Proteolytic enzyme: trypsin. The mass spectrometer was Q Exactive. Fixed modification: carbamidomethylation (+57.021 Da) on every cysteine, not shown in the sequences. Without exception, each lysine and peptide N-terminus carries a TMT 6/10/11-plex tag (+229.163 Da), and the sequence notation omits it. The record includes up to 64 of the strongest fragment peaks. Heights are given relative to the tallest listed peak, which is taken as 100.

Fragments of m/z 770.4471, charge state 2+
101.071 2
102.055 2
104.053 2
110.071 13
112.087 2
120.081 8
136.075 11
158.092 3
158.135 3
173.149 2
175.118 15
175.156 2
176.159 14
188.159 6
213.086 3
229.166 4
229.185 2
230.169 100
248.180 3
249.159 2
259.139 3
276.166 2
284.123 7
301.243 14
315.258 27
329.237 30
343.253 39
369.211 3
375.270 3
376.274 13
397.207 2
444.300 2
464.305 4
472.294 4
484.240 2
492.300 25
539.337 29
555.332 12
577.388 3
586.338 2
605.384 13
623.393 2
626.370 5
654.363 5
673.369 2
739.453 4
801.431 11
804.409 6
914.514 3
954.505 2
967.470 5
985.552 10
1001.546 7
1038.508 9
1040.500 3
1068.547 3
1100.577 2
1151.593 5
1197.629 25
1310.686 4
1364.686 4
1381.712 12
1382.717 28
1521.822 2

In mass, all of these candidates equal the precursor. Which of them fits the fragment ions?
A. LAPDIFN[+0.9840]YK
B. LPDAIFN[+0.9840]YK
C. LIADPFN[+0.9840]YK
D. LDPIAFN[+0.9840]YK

Option: B; peptide: LPDAIFN[+0.9840]YK. Matches among the b and y ions: 10 for A, 13 for B, 8 for C and 10 for D.

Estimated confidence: 0.99
What each peak is: 376.27 = y1+, 539.34 = y2+, 654.36 = y3+, 801.43 = y4+, 914.51 = y5+, 985.55 = y6+, 1100.58 = y7+, 1197.63 = y8+, 343.25 = b1+, 555.33 = b3+, 626.37 = b4+, 739.45 = b5+, 1001.55 = b7+, 315.26 = a1+, 284.12 = internal-PDA, 397.21 = internal-PDAI, 120.08 = imm(F), 136.08 = imm(Y), 230.17 = whole tag